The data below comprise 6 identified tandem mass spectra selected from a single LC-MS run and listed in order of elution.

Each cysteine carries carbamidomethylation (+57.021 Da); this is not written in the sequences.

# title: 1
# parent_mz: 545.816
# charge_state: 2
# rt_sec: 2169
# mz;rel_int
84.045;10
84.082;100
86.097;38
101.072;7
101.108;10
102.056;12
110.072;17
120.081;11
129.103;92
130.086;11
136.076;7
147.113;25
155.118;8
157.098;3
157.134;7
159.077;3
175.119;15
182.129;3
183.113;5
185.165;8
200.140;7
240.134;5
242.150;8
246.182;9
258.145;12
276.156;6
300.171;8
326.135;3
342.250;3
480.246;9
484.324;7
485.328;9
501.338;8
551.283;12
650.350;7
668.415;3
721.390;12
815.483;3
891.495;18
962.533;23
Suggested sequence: KAGLAVAGFEK
Match probability: 99%
Molecular formula: C50H83N13O14
Bonds covered: 9 of 10
Taxon: Paracoccus denitrificans
Observed mass: 1089.617 Da
Fragment matches:
84.045 imm(E-H2O)
84.082 imm(K-NH3)
86.097 imm(L/I)
101.108 a1
102.056 imm(E)
120.081 imm(F)
129.103 y1-H2O
130.086 y1-NH3
147.113 y1
182.129 b2-H2O
183.113 b2-NH3
200.140 b2
240.134 b3-NH3
242.150 internal AGL
258.145 y2-H2O
276.156 y2
480.246 y4
551.283 y5
650.350 y6
668.415 b8
721.390 y7
815.483 b9
891.495 y9
962.533 y10

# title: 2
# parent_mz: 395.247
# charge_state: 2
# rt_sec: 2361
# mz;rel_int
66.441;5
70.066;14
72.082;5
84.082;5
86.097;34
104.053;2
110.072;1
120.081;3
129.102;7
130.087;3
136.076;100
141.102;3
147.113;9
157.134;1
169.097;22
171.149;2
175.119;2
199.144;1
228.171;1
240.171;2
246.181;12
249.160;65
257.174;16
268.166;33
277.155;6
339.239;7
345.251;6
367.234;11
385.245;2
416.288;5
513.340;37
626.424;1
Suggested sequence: YLPAVVK
Match probability: 99%
Molecular formula: C39H64N8O9
Bonds covered: 6 of 6
Taxon: Paracoccus denitrificans
Observed mass: 788.479 Da
Fragment matches:
70.066 imm(P)
72.082 imm(V)
84.082 imm(K-NH3)
86.097 imm(L/I)
129.102 y1-H2O
130.087 y1-NH3
136.076 imm(Y)
141.102 internal PA-CO
147.113 y1
169.097 internal PA
171.149 internal VV-CO
199.144 internal VV
228.171 y2-H2O
246.181 y2
249.160 a2
257.174 y5²⁺
268.166 internal PAV
277.155 b2
345.251 y3
367.234 internal PAVV
416.288 y4
513.340 y5
626.424 y6

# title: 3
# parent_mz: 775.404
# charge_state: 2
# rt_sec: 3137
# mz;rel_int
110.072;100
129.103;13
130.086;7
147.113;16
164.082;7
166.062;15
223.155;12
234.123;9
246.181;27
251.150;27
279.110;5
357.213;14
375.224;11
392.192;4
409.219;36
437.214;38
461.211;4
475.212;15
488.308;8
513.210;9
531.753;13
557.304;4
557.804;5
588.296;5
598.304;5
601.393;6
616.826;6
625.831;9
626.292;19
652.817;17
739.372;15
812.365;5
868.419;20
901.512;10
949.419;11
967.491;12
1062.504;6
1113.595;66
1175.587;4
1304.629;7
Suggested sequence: ADIHPDYHLIEVK
Match probability: 99%
Molecular formula: C71H108N18O21
Bonds covered: 9 of 12
Taxon: Paracoccus denitrificans
Observed mass: 1548.793 Da
Fragment matches:
110.072 imm(H)
129.103 y1-H2O
130.086 y1-NH3
147.113 y1
223.155 internal IH-CO
246.181 y2
251.150 internal IH
357.213 y3-H2O
375.224 y3
409.219 a4
437.214 b4
475.212 b8²⁺
488.308 y4
513.210 internal HPDY
531.753 b9²⁺
557.304 y9²⁺
557.804 y9²⁺ iso1
588.296 b10²⁺
601.393 y5
616.826 y10-H2O²⁺
625.831 y10²⁺
626.292 internal PDYHL
652.817 b11²⁺
812.365 b7
901.512 y7
949.419 b8
1062.504 b9
1113.595 y9
1175.587 b10
1304.629 b11

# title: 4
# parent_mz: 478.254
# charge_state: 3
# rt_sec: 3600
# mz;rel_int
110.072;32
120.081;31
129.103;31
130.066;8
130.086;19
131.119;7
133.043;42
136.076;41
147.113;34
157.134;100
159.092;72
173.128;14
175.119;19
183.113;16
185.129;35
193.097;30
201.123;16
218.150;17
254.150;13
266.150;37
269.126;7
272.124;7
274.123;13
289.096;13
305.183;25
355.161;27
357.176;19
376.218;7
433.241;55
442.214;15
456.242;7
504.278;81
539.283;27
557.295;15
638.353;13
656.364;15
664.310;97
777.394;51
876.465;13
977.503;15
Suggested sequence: ALGDVTVLCAGASAK
Match probability: 99%
Molecular formula: C60H105N17O21S
Bonds covered: 12 of 14
Taxon: Paracoccus denitrificans
Observed mass: 1431.740 Da
Fragment matches:
129.103 y1-H2O
130.086 y1-NH3
133.043 imm(C(cam))
147.113 y1
157.134 a2
185.129 b2
201.123 y2-NH3
218.150 y2
272.124 internal GDV
274.123 internal LC
289.096 internal CAG
305.183 y3
357.176 b4
376.218 y4
433.241 y5
456.242 b5
504.278 y6
539.283 b6-H2O
557.295 b6
638.353 b7-H2O
656.364 b7
664.310 y7
777.394 y8
876.465 y9
977.503 y10

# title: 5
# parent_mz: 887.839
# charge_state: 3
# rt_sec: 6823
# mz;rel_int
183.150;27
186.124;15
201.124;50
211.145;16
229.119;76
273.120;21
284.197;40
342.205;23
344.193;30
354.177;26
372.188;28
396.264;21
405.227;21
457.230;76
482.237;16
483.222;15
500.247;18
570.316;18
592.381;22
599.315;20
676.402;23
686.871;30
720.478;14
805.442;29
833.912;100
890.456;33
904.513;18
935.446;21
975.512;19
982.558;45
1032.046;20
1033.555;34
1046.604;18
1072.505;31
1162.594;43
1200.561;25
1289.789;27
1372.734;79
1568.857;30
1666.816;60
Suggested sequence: DLLDIKPLGKPVPIEEVESITSIR
Match probability: 99%
Molecular formula: C120H205N29O38
Bonds covered: 12 of 23
Taxon: Paracoccus denitrificans
Observed mass: 2660.495 Da
Fragment matches:
183.150 internal PL-CO
186.124 internal GK
201.124 a2
211.145 internal PL
229.119 b2
342.205 b3
396.264 internal KPLG
457.230 b4
570.316 b5
592.381 internal PLGKPV
676.402 y6
686.871 y12²⁺
805.442 y7
904.513 y8
982.558 y18²⁺
1033.555 y9
1046.604 y19²⁺
1162.594 y10
1289.789 b12
1372.734 y12
1568.857 y14

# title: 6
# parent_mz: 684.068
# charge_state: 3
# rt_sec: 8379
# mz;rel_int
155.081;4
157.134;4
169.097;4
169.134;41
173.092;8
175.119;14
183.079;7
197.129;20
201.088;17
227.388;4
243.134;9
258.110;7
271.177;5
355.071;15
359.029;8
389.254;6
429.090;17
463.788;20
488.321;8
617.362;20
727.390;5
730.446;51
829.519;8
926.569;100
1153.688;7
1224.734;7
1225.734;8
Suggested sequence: AEGLATALVAGGLPVLEVTLR
Match probability: 99%
Molecular formula: C92H160N24O28
Bonds covered: 12 of 20
Taxon: Paracoccus denitrificans
Observed mass: 2049.182 Da
Fragment matches:
169.134 internal PV-CO
173.092 a2
175.119 y1
183.079 b2-H2O
197.129 internal PV
201.088 b2
243.134 internal LE
258.110 b3
271.177 y2-NH3
389.254 y3
463.788 y8²⁺
488.321 y4
617.362 y5
727.390 b8
730.446 y6
829.519 y7
926.569 y8
1153.688 y11
1224.734 y12
1225.734 y12 iso1

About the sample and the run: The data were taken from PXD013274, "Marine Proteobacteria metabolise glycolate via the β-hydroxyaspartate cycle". Sample: Paracoccus denitrificans PD1222. Experimental condition: strain: PD1222; material: cells; time: mid-exponential phase; extract: SDS lysate, tryptic peptides (SP3). The proteins had been digested by trypsin. Instrument of acquisition: Q Exactive.